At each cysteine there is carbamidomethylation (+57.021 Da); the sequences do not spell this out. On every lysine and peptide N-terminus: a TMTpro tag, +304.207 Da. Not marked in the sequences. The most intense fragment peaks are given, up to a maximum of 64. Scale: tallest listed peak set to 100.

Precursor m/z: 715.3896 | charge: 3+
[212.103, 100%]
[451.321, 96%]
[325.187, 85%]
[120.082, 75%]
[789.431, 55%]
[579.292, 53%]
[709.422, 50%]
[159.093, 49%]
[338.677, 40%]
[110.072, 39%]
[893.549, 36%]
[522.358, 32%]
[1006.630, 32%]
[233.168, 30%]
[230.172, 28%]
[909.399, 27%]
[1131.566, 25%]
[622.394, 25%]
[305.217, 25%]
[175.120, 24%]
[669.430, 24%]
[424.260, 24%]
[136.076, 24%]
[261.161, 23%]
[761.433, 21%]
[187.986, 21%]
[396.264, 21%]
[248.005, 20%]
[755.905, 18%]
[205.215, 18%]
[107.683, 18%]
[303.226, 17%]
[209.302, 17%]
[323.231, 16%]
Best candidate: NCPLIDNICAFAK (0.99)
Mods: only the fixed ones
Formula: C82[13C]14H156N20[15N]4O26S2
Calculated mass: 2143.1415 Da
Mass error: +2.5 ppm
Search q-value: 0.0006
Precursor neutral mass: 2143.147 Da
Order not fixed by the main ion series: N1-C2, P3-L4, I5-N7, I8-A10
Annotation: {"y1": 451.321, "immonium F": 120.082, "b4": 789.431, "b2": 579.292, "y2": 522.358, "b7": 1131.566, "intact tag": 305.217, "y3": 669.430, "a4": 761.433}

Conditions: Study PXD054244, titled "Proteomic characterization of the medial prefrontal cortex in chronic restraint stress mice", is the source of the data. The sample was prepared from Mus musculus. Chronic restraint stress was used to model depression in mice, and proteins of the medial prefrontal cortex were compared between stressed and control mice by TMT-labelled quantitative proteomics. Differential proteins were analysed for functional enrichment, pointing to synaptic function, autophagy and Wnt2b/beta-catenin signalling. Sample details: material: medial prefrontal cortex. Digestion protease: trypsin. Measurements were performed with Orbitrap Fusion Lumos as the instrument.